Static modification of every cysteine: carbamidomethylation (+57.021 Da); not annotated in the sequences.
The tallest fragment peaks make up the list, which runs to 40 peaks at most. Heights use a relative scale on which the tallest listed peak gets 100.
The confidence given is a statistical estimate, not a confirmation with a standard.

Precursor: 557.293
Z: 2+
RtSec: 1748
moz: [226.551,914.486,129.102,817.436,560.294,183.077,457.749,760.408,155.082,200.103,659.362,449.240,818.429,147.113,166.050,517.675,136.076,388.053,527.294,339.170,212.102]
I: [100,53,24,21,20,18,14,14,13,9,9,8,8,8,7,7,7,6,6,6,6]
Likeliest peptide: AQPGTVWQAR (prob. 0.99)
Modified residues: none
Calculated mass: 1112.5727 Da
Intensity explained: 49%
Bonds covered: 5 of 9
Order taken from the database: A1-Q2, W7-R10
Ion assignments: 155.082 (int PG), 183.077 (b2-NH3), 200.103 (b2), 449.240 (y8-NH3++), 457.749 (y8++), 560.294 (y4), 659.362 (y5), 760.408 (y6), 817.436 (y7), 914.486 (y8)

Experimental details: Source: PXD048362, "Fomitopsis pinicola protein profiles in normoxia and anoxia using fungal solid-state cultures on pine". The material is from Fomitopsis pinicola. Proteins were digested with trypsin. MS instrument: Orbitrap Exploris 480.